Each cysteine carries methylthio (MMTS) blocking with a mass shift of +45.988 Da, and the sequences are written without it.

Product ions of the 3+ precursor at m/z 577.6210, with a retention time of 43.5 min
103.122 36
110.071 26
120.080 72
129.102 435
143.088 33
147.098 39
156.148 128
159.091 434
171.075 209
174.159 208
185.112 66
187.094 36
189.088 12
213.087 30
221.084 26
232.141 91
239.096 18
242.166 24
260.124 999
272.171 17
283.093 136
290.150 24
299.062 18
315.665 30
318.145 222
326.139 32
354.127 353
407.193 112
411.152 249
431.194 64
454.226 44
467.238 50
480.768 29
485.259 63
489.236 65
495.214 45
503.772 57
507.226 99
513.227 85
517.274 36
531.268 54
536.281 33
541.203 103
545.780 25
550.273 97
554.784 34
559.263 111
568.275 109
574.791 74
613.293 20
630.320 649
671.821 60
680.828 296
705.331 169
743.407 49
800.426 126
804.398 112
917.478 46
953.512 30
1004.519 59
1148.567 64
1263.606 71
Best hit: LAWPDGSSLVHTYER (high, 99%)
Elemental formula: C78H115N21O24 | Precursor mass error: -0.7 ppm | Share of listed intensity explained: 23% | Bonds covered: 8 of 14 | Protein: Lysophospholipase 3 (PLB3, Q08108) | Species: Saccharomyces cerevisiae | Neutral mass: 1729.841 Da | Stretches of unproven order: L1-W3, G6-S7, T12-R15
Peak assignments:
- 110.071: H immonium
- 159.091: W immonium
- 550.273: y4-H2O
- 568.275: y4
- 574.791: y10++
- 671.821: y12-H2O++
- 680.828: y12++
- 705.331: y5
- 804.398: y6
- 917.478: y7
- 1004.519: y8
- 1148.567: y10
- 1263.606: y11

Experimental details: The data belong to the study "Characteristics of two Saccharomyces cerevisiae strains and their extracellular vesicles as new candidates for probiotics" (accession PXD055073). Sample: Saccharomyces cerevisiae. The study compares the probiotic properties of two Saccharomyces cerevisiae strains with a commercial probiotic yeast (S. boulardii) and characterises their extracellular vesicles. The vesicles were isolated by multistep filtration and their protein cargo was profiled by LC-MS/MS to find extracellular vesicle marker proteins. Recorded for this sample: material: extracellular vesicles. Proteolysis: trypsin. Data were collected on Q Exactive.